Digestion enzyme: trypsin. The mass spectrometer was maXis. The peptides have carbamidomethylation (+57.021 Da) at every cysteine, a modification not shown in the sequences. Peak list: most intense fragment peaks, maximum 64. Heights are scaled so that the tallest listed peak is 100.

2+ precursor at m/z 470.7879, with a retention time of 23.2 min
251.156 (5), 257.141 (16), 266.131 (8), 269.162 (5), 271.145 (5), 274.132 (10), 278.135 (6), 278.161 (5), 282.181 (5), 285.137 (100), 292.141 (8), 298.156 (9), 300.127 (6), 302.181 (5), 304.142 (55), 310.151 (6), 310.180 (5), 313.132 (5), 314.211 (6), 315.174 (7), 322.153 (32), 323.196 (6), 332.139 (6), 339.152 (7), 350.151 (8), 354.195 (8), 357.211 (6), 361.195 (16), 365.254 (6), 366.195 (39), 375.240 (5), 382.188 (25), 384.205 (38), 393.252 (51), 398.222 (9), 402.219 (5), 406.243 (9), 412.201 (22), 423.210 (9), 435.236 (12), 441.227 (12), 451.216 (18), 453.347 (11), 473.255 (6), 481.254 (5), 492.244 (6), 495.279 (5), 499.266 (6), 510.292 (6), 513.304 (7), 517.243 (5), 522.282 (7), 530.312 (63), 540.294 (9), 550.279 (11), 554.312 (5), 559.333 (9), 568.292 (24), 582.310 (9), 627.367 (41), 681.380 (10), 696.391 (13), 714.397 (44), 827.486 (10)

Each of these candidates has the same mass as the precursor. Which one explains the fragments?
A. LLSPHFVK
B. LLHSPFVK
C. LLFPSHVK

The answer is A.

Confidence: secure
Matched peaks: 393.252 y3, 530.312 y4, 627.367 y5, 714.397 y6, 827.486 y7, 314.211 b3, 375.240 y3-H2O, 696.391 y6-H2O, 304.142 internal SPH-H2O, 322.153 internal SPH, 382.188 internal PHF, 384.205 internal HFV, 435.236 internal LSPH